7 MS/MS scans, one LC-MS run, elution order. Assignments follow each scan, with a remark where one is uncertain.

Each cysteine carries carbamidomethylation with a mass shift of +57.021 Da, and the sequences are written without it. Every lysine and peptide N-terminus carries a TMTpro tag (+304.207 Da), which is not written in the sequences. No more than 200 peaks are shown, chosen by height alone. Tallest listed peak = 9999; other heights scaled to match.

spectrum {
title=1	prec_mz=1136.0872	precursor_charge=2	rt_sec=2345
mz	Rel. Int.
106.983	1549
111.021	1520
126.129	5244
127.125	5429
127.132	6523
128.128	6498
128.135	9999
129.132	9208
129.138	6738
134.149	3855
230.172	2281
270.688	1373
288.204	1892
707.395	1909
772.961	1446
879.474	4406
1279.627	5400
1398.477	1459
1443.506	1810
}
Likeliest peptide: SVTDTALPGQSSGPFYSPR - about even, 60%
Marked peaks:
- 126.129: reporter ion
- 127.125: reporter ion
- 127.132: reporter ion
- 128.128: reporter ion
- 128.135: reporter ion
- 129.132: reporter ion
- 129.138: reporter ion
- 134.149: reporter ion
- 707.395: b4
- 879.474: b6
- 1279.627: y12

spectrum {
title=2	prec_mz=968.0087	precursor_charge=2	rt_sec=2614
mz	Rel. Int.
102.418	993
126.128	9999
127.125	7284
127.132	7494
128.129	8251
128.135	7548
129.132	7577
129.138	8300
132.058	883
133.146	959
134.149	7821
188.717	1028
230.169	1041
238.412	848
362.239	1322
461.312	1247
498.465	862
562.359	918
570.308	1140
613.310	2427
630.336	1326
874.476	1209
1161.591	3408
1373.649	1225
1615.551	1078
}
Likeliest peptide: GVTPDSAEMLPPNFR - highly likely, 90%
Chemical formula: C79[13C]7H136N20[15N]2O26S
Mass error: +7.0 ppm
Backbone bonds with an ion: 6 of 14
Source protein: Liprin-alpha-3 (Ppfia3, P60469)
Marked peaks:
- 126.128: reporter ion
- 127.125: reporter ion
- 127.132: reporter ion
- 128.129: reporter ion
- 128.135: reporter ion
- 129.132: reporter ion
- 129.138: reporter ion
- 133.146: reporter ion
- 134.149: reporter ion
- 362.239: b1
- 461.312: b2
- 562.359: b3
- 613.310: y5-NH3
- 630.336: y5
- 874.476: y7
- 1161.591: y10
- 1373.649: y12

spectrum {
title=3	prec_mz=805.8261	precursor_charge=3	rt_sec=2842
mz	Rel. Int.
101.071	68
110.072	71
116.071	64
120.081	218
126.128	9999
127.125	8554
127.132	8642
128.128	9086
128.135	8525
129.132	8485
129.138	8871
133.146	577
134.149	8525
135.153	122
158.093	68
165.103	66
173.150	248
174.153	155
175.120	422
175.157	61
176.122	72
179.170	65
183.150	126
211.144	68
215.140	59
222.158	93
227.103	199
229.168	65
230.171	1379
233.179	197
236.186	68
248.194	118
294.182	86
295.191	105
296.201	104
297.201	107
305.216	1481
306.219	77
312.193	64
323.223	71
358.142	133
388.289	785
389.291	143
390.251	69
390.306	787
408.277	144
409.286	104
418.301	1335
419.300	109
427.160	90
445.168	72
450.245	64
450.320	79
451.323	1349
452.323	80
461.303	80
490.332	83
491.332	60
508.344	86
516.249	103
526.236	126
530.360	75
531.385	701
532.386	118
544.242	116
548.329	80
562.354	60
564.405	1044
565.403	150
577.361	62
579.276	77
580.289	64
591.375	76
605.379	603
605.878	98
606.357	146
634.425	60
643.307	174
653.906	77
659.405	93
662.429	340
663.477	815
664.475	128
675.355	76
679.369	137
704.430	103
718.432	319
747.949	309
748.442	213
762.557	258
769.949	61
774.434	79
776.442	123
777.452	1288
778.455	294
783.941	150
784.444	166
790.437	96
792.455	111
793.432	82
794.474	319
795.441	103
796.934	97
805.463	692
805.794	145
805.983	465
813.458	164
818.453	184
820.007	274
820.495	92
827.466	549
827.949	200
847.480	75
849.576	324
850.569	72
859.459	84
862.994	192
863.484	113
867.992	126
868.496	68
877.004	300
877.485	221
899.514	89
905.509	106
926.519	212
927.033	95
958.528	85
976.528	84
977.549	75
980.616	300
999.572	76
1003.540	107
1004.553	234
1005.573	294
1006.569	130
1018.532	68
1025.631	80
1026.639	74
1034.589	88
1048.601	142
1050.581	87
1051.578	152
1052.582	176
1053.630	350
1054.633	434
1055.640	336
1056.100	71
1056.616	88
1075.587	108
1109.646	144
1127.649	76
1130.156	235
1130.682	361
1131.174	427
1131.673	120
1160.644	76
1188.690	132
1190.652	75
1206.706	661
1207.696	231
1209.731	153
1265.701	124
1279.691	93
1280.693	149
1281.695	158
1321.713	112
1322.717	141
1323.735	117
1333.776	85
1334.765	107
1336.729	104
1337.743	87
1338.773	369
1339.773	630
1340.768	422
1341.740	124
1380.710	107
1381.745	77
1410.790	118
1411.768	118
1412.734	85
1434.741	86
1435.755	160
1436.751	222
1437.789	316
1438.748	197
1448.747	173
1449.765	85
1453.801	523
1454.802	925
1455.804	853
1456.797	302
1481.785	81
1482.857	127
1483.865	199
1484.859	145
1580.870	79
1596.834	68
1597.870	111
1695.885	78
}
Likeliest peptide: ILMDKPEMSVVLK - almost certain, 99%
Chemical formula: C91[13C]21H194N18[15N]6O28S2
Mass error: +4.2 ppm
Backbone bonds with an ion: 12 of 12
Source protein: Puromycin-sensitive aminopeptidase (Npepps, Q11011)
Marked peaks:
- 126.128: reporter ion
- 127.125: reporter ion
- 127.132: reporter ion
- 128.128: reporter ion
- 128.135: reporter ion
- 129.132: reporter ion
- 129.138: reporter ion
- 133.146: reporter ion
- 134.149: reporter ion
- 135.153: reporter ion
- 227.103: internal PE
- 305.216: whole tag
- 306.219: whole tag isotope
- 358.142: internal PEM
- 390.306: a1
- 418.301: b1
- 419.300: b1 isotope
- 451.323: y1
- 452.323: y1 isotope
- 530.360: internal KP
- 531.385: b2
- 532.386: b2 isotope
- 544.242: internal PEMSV
- 564.405: y2
- 565.403: y2 isotope
- 605.379: b5^2
- 605.878: b5^2 isotope
- 634.425: a3
- 653.906: b6^2
- 659.405: internal KPE
- 662.429: b3
- 663.477: y3
- 664.475: y3 isotope
- 718.432: b7^2
- 762.557: y4
- 774.434: internal DKPE
- 777.452: b4
- 778.455: b4 isotope
- 783.941: b8^2
- 784.444: b8^2 isotope
- 818.453: b9-H2O^2
- 820.007: y9^2
- 827.466: b9^2
- 849.576: y5
- 867.992: b10-H2O^2
- 868.496: b10-H2O^2 isotope
- 877.004: b10^2
- 926.519: b11^2
- 980.616: y6
- 999.572: y12^2
- 1109.646: y7
- 1188.690: y8-H2O
- 1206.706: y8
- 1209.731: b5

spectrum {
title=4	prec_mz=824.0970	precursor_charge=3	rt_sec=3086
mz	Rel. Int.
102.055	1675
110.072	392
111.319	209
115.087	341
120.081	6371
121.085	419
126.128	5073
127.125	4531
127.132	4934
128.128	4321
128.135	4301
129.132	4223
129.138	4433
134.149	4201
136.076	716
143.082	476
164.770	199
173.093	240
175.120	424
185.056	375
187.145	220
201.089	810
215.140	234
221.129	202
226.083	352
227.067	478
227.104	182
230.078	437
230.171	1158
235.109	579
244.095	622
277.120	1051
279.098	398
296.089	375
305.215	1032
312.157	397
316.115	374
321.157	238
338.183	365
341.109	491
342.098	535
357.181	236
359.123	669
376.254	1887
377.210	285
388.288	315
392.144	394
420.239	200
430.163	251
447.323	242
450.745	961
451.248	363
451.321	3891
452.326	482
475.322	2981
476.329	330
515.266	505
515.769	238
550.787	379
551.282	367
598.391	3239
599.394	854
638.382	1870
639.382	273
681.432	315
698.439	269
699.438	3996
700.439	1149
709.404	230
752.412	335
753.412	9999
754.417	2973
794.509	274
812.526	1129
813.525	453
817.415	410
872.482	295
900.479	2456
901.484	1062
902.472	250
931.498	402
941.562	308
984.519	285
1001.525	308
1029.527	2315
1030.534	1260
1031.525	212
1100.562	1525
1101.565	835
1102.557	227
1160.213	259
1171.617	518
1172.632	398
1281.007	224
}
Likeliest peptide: AVYDFEAAEDNELTFK - almost certain, 99%
Chemical formula: C100[13C]14H170N20[15N]4O36
Mass error: +5.3 ppm
Backbone bonds with an ion: 13 of 15
Source protein: Signal transducing adapter molecule 1 (Stam, P70297)
Marked peaks:
- 102.055: immonium E
- 115.087: internal AA-CO
- 120.081: immonium F
- 121.085: immonium F isotope
- 126.128: reporter ion
- 127.125: reporter ion
- 127.132: reporter ion
- 128.128: reporter ion
- 128.135: reporter ion
- 129.132: reporter ion
- 129.138: reporter ion
- 134.149: reporter ion
- 136.076: immonium Y
- 143.082: internal AA
- 173.093: internal EA-CO
- 187.145: internal LT-CO
- 201.089: internal EA
- 215.140: internal LT
- 226.083: internal NE-H2O
- 230.078: internal DN
- 244.095: internal NE
- 277.120: internal FE
- 279.098: internal YD
- 305.215: whole tag
- 316.115: internal AED
- 341.109: internal EDN-H2O
- 357.181: internal NEL
- 359.123: internal EDN
- 376.254: b1
- 392.144: internal DFE
- 447.323: a2
- 451.321: y1
- 452.326: y1 isotope
- 475.322: b2
- 476.329: b2 isotope
- 598.391: y2
- 599.394: y2 isotope
- 638.382: b3
- 639.382: b3 isotope
- 681.432: y3-H2O
- 699.438: y3
- 700.439: y3 isotope
- 753.412: b4
- 754.417: b4 isotope
- 794.509: y4-H2O
- 812.526: y4
- 813.525: y4 isotope
- 872.482: a5
- 900.479: b5
- 901.484: b5 isotope
- 941.562: y5
- 1001.525: a6
- 1029.527: b6
- 1030.534: b6 isotope
- 1100.562: b7
- 1101.565: b7 isotope
- 1171.617: b8

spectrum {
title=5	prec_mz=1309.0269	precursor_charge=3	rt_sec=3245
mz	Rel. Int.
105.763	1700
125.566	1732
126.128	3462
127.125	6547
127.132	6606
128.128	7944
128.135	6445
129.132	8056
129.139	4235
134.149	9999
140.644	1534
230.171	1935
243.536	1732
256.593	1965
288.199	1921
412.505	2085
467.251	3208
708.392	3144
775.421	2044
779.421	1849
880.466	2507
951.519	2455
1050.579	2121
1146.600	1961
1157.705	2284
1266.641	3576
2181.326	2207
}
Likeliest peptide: SGASTATAVTDVPSGNLAGAGEAGKLEEVMQELR - highly likely, 90%
Chemical formula: C153[13C]14H280N42[15N]4O59S
Mass error: +4.9 ppm
Backbone bonds with an ion: 9 of 33
Source protein: Coronin-1B (Coro1b, Q9WUM3)
Marked peaks:
- 126.128: reporter ion
- 127.125: reporter ion
- 127.132: reporter ion
- 128.128: reporter ion
- 128.135: reporter ion
- 129.132: reporter ion
- 129.139: reporter ion
- 134.149: reporter ion
- 288.199: y2
- 708.392: b5
- 775.421: y6
- 779.421: b6
- 880.466: b7
- 951.519: b8
- 1050.579: b9
- 1146.600: y9
- 1266.641: b11

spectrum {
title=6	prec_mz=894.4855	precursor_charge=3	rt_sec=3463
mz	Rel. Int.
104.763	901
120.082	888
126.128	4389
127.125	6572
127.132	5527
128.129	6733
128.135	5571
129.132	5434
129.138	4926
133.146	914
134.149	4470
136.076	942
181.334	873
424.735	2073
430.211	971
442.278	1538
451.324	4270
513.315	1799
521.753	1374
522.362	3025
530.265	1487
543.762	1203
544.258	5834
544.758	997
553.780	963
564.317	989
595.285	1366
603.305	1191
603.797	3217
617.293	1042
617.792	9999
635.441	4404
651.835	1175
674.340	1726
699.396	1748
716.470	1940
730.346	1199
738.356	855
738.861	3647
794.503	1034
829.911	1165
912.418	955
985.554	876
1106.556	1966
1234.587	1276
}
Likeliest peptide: HAWCGGNFLEVTEQILAK - almost certain, 99%
Chemical formula: C109[13C]14H191N27[15N]4O33S
Mass error: +2.0 ppm
Backbone bonds with an ion: 10 of 17
Source protein: Vesicle-associated membrane protein 7 (Vamp7, P70280)
Marked peaks:
- 120.082: immonium F
- 126.128: reporter ion
- 127.125: reporter ion
- 127.132: reporter ion
- 128.129: reporter ion
- 128.135: reporter ion
- 129.132: reporter ion
- 129.138: reporter ion
- 133.146: reporter ion
- 134.149: reporter ion
- 442.278: b1
- 451.324: y1
- 513.315: b2
- 522.362: y2
- 544.258: b7^2
- 544.758: b7^2 isotope
- 617.792: b8^2
- 635.441: y3
- 674.340: b9^2
- 699.396: b3
- 730.346: b10-NH3^2
- 738.861: b10^2
- 829.911: b12-H2O^2
- 1234.587: b8

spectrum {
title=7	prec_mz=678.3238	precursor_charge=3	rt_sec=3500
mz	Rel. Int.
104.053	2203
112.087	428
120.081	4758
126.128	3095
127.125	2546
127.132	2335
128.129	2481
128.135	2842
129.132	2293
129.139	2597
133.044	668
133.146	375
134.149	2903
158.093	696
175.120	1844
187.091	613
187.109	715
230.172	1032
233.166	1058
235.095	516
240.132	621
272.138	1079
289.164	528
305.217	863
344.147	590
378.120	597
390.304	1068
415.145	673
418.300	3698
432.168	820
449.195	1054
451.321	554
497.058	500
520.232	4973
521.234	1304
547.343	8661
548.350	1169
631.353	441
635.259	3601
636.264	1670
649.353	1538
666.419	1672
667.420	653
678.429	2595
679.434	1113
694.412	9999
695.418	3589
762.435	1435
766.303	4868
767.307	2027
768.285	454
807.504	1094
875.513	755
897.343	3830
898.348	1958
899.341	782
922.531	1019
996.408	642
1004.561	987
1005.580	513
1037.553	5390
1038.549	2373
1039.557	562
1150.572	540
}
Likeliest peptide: IEFLDDVMMDACNR - almost certain, 99%
Chemical formula: C79[13C]7H138N20[15N]2O28S3
Mass error: +5.3 ppm
Backbone bonds with an ion: 13 of 13
Source protein: Probable D-lactate dehydrogenase, mitochondrial (Ldhd, Q7TNG8)
Marked peaks:
- 104.053: immonium M
- 112.087: immonium R-NH3
- 120.081: immonium F
- 126.128: reporter ion
- 127.125: reporter ion
- 127.132: reporter ion
- 128.129: reporter ion
- 128.135: reporter ion
- 129.132: reporter ion
- 129.139: reporter ion
- 133.044: immonium C(cam)
- 133.146: reporter ion
- 134.149: reporter ion
- 158.093: y1-NH3
- 175.120: y1
- 272.138: y2-NH3
- 289.164: y2
- 305.217: whole tag
- 344.147: internal LDD
- 378.120: internal MMD
- 390.304: a1
- 418.300: b1
- 432.168: y3-NH3
- 449.195: y3
- 520.232: y4
- 521.234: y4 isotope
- 547.343: b2
- 548.350: b2 isotope
- 635.259: y5
- 636.264: y5 isotope
- 666.419: a3
- 667.420: a3 isotope
- 694.412: b3
- 695.418: b3 isotope
- 766.303: y6
- 767.307: y6 isotope
- 807.504: b4
- 897.343: y7
- 898.348: y7 isotope
- 922.531: b5
- 996.408: y8
- 1037.553: b6
- 1038.549: b6 isotope
- 1039.557: b6 2nd isotope

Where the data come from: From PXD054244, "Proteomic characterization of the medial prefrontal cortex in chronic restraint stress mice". The sample derives from Mus musculus. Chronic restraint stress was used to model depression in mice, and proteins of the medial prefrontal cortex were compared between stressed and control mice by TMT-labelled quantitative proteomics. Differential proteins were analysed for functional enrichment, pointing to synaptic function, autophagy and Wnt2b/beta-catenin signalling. Sample conditions: material: medial prefrontal cortex. The sample was digested using trypsin. Acquisition was done on Orbitrap Fusion Lumos.